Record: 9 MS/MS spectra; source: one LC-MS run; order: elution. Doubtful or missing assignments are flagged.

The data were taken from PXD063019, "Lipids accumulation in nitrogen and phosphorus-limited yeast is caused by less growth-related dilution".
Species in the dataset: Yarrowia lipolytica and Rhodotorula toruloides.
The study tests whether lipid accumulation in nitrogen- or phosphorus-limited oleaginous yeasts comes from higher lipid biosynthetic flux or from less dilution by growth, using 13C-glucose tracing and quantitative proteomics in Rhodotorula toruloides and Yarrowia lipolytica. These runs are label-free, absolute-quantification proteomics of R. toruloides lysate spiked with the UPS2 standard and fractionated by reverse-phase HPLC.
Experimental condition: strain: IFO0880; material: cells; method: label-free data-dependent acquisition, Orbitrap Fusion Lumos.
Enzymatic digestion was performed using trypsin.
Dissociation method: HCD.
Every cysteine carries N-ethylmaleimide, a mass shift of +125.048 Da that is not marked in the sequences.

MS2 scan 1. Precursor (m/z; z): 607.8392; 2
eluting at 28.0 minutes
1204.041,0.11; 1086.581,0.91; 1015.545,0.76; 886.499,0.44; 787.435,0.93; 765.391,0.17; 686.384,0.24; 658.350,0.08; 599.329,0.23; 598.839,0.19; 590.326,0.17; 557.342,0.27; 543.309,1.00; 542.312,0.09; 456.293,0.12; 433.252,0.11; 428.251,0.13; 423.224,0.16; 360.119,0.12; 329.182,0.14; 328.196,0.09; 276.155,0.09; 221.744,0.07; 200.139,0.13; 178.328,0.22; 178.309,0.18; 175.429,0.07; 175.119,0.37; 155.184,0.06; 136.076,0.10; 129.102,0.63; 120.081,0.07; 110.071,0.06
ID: KAEVTETPLAR, probability 99%
Elemental formula: C52H91N15O18
Explained intensity: 57%
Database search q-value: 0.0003
Residues whose order the peaks leave open: P8-A10
Ion assignments: 175.119 [y1], 456.293 [y4], 557.342 [y5], 686.384 [y6], 787.435 [y7], 886.499 [y8], 1015.545 [y9], 1086.581 [y10], 200.139 [b2], 329.182 [b3], 428.251 [b4], 598.839 [precursor-H2O++], 599.329 [precursor-NH3++]

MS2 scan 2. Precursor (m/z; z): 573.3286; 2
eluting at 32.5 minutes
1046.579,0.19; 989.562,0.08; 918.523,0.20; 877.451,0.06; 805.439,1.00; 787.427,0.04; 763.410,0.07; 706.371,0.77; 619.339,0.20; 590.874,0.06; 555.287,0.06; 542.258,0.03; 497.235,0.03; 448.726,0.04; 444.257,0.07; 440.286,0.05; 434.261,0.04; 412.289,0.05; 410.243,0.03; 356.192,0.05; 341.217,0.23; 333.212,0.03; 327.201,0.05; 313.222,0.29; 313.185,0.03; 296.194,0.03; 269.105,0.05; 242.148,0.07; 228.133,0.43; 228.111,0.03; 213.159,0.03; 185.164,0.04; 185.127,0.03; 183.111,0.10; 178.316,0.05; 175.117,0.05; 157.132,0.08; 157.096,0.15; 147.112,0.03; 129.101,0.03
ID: VGAIVSGQTSVK, probability 99%
Elemental formula: C49H88N14O17
Explained intensity: 82%
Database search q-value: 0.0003
Residues whose order the peaks leave open: G7-Q8, S10-V11
Ion assignments: 147.112 [y1], 333.212 [y3], 434.261 [y4], 619.339 [y6], 706.371 [y7], 805.439 [y8], 918.523 [y9], 989.562 [y10], 1046.579 [y11], 157.096 [b2], 228.133 [b3], 341.217 [b4], 440.286 [b5], 787.427 [y8-H2O], 129.101 [a2], 313.222 [a4], 412.289 [a5], 157.132 [internal-AI-CO], 185.127 [internal-AI], 185.164 [internal-IV-CO], 213.159 [internal-IV], 242.148 [internal-GAI]

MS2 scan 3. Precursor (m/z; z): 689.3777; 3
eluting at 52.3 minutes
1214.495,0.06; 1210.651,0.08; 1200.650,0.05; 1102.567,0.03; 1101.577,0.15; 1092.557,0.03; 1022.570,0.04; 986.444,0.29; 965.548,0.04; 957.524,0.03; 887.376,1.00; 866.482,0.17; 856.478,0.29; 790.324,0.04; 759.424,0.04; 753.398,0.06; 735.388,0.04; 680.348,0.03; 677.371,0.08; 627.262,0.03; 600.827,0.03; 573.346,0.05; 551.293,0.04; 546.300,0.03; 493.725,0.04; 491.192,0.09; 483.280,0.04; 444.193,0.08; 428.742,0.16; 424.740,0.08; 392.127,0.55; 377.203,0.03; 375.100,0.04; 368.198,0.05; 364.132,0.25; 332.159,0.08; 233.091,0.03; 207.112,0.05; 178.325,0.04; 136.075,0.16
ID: RGLGPNASLVGSTPWGGGVRK, probability 90%
Elemental formula: C90H148N30O26
Explained intensity: 33%
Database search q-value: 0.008
Protein match: Extracellular metalloproteinase (FGENESH: predicted gene_2.342, A0A0K3C9K7)
Position in protein: 820-840
Residues whose order the peaks leave open: R1-S8, G16-K21
Ion assignments: 573.346 [y6], 759.424 [y7], 856.478 [y8], 428.742 [y8++], 957.524 [y9], 1101.577 [y11], 551.293 [y11++], 1200.650 [y12], 600.827 [y12++], 753.398 [b8], 377.203 [b8++], 866.482 [b9], 965.548 [b10], 483.280 [b10++], 1022.570 [b11], 1210.651 [b13], 735.388 [b8-H2O], 368.198 [b8-H2O++], 424.740 [b9-H2O++], 546.300 [b12-H2O++]
Probably co-isolated: YCVPYDDYSK [z=2] - 392.127 [b2], 491.192 [b3], 627.262 [y5], 790.324 [y6], 887.376 [y7], 986.444 [y8], 1214.495 [y9]

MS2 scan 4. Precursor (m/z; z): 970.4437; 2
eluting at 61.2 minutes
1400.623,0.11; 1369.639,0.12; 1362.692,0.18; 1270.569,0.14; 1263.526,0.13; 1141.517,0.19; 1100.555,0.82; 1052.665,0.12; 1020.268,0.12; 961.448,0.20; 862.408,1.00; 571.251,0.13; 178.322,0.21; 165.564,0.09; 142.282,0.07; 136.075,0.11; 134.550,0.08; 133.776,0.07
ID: TDPAWVEHCVDVSTQK, probability 90%
Elemental formula: C84H126N22O29S
Explained intensity: 46%
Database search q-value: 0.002
Residues whose order the peaks leave open: T1-D2, P3-W5, H8-K16
Ion assignments: 1141.517 [y9], 1270.569 [y10], 1369.639 [y11], 862.408 [y14++], 571.251 [b5], 961.448 [precursor-H2O++]

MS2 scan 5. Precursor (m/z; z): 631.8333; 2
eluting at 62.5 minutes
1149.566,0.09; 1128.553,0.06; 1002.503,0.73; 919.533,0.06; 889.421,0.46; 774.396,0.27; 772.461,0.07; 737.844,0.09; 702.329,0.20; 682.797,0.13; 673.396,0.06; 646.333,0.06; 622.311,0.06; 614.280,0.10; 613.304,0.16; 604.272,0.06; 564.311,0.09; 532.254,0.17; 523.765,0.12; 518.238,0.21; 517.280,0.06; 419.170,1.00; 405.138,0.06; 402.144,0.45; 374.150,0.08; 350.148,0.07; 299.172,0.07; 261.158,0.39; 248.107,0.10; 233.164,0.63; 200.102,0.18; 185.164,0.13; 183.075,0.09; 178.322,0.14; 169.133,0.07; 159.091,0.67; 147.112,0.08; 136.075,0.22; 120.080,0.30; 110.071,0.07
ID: LFLDGAQELEK, probability 99%
Elemental formula: C57H91N13O19
Explained intensity: 37%
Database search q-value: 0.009
Residues whose order the peaks leave open: G5-A6, Q7-E10
Ion assignments: 147.112 [y1], 646.333 [y5], 774.396 [y7], 889.421 [y8], 1002.503 [y9], 1149.566 [y10], 261.158 [b2], 233.164 [a2], 120.080 [F immonium]

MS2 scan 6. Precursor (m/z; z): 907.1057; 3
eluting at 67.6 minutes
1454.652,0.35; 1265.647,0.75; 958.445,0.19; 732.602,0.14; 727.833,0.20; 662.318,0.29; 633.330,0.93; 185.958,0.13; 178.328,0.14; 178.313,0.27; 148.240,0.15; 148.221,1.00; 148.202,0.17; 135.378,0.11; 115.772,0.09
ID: GGAGGRPGGM(ox)PGLGGAGMPPLGPGGMPDLSK, probability 45%; or GGAGGRPGGMPGLGGAGM(ox)PPLGPGGMPDLSK, probability 10%
The fragments leave the site open.
Ion assignments, taking the likeliest candidate: 1265.647 [y13], 633.330 [y13++], 662.318 [b17++], 1454.652 [b18], 727.833 [b18++]

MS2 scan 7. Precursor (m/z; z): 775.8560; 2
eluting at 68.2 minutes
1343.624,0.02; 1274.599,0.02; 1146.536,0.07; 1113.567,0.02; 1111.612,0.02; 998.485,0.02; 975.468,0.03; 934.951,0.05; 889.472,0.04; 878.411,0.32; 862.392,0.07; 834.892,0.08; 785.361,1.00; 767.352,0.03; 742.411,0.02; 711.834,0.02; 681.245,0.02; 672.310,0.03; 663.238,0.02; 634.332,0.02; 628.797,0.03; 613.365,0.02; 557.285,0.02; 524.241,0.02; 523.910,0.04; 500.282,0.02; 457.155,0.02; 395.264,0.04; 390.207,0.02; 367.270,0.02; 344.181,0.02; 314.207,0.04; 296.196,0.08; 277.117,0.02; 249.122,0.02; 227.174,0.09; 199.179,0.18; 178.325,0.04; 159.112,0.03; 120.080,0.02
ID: FEQGNLCMLTGGR, probability 90%
Elemental formula: C65H103N19O21S2
Explained intensity: 13%
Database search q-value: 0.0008
Residues whose order the peaks leave open: F1-E2, G4-N5, M8-L9, T10-R13
Ion assignments: 390.207 [y4], 634.332 [y6], 862.392 [y7], 975.468 [y8], 1146.536 [y10], 1274.599 [y11], 277.117 [b2], 628.797 [y11-H2O++], 249.122 [a2], 767.352 [precursor-NH3++], 120.080 [F immonium]

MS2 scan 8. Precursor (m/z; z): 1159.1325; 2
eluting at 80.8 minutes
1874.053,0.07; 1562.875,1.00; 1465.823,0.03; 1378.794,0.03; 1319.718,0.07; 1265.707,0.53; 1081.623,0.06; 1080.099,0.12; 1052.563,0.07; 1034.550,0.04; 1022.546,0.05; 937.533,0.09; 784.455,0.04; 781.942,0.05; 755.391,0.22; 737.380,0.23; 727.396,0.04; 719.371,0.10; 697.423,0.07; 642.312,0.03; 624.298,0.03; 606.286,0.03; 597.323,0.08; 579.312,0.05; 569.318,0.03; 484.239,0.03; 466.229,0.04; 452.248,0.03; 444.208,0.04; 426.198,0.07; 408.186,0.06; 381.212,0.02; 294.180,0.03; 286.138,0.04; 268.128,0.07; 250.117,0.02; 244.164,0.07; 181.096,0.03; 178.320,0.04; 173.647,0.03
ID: SAPTSPTIPSIPSPSLSPSLGVPK, probability 90%
Elemental formula: C104H173N25O34
Explained intensity: 85%
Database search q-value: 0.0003
Protein match: BY PROTMAP: gi|647394793|emb|CDR36027.1| RHTO0S01e12574g1_1 [Rhodosporidium toruloides] (FGENESH: predicted gene_2.345, A0A0K3C9X5)
Position in protein: 279-302
Residues whose order the peaks leave open: S1-A2, P3-S5, P6-T7, P12-S13, P14-L16, P18-V22, P23-K24
Ion assignments: 244.164 [y2], 697.423 [y7], 784.455 [y8], 1081.623 [y11], 1265.707 [y13], 1378.794 [y14], 1465.823 [y15], 1562.875 [y16], 781.942 [y16++], 1874.053 [y19], 937.533 [y19++], 1080.099 [y22++], 444.208 [b5], 642.312 [b7], 755.391 [b8], 1052.563 [b11], 426.198 [b5-H2O], 624.298 [b7-H2O], 737.380 [b8-H2O], 1034.550 [b11-H2O], 727.396 [a8], 268.128 [internal-PTS-H2O], 286.138 [internal-PTS], 484.239 [internal-PTSPT], 579.312 [internal-PSIPSP], 597.323 [internal-PTSPTI]

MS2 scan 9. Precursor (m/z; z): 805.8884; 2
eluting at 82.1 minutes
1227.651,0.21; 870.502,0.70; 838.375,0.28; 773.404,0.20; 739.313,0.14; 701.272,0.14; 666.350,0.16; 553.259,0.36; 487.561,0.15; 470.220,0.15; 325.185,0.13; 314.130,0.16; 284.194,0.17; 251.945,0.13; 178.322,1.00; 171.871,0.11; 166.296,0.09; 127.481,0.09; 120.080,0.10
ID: DCPLNAVPAETATIA, probability 60%
Ion assignments: 773.404 [y8], 739.313 [b6], 838.375 [b7]